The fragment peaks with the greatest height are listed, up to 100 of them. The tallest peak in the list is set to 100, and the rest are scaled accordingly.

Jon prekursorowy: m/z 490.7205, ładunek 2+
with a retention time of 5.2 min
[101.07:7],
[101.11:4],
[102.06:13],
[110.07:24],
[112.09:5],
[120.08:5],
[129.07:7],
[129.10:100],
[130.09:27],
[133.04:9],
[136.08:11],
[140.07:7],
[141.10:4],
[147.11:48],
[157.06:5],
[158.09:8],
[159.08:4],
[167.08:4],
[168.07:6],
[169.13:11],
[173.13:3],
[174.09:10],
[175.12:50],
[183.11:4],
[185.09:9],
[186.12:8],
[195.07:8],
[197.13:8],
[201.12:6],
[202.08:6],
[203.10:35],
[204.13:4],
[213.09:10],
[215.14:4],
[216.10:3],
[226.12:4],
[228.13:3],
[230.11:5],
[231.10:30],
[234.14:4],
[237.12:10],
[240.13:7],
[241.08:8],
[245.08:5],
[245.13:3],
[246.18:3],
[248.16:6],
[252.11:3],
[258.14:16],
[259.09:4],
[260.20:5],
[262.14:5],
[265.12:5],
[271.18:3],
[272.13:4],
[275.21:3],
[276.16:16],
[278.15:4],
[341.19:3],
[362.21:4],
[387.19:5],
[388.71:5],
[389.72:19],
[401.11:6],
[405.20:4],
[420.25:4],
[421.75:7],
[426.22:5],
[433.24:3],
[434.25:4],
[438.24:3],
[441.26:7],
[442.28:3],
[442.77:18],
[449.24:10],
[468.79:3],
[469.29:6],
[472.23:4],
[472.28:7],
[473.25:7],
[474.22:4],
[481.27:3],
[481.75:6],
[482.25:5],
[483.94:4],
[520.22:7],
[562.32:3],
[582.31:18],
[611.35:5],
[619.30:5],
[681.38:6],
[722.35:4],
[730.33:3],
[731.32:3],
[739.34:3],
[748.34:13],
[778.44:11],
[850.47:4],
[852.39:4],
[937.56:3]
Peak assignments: 101.07 -> immonium Q, 101.11 -> immonium K, 102.06 -> a(1), 129.10 -> y(1)-H2O, 130.09 -> y(1)-NH3, 133.04 -> immonium C(cam), 147.11 -> y(1), 231.10 -> a(2), 241.08 -> b(2)-H2O, 258.14 -> y(2)-NH3, 259.09 -> b(2), 362.21 -> y(3), 401.11 -> b(3)-H2O, 449.24 -> y(4), 562.32 -> y(5), 722.35 -> y(6)
Best hit: EEC[Carbamidomethyl]LSSQK, 0.98
PTMs: carbamidomethylation on C3; Theoretical neutral mass: 979.4281 Da; Precursor error: -1.6 ppm; Source protein: Centromere protein F (CENPF, P49454); Residues: 2736-2743; Organism: Homo sapiens; Neutral mass: 979.426 Da
Further peaks fit a co-eluting peptide: TEEVDEEK, 2+, precursor 489.72. Ions: 276.16 -> y(2), 405.20 -> y(3), 520.22 -> y(4), 619.30 -> y(5), 748.34 -> y(6)

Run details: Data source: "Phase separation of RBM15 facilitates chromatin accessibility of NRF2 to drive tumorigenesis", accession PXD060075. Organism: Homo sapiens. Recorded for this sample: extract: immunoprecipitate, in-gel digest. The digest was prepared with trypsin. Acquired on Q Exactive with HCD.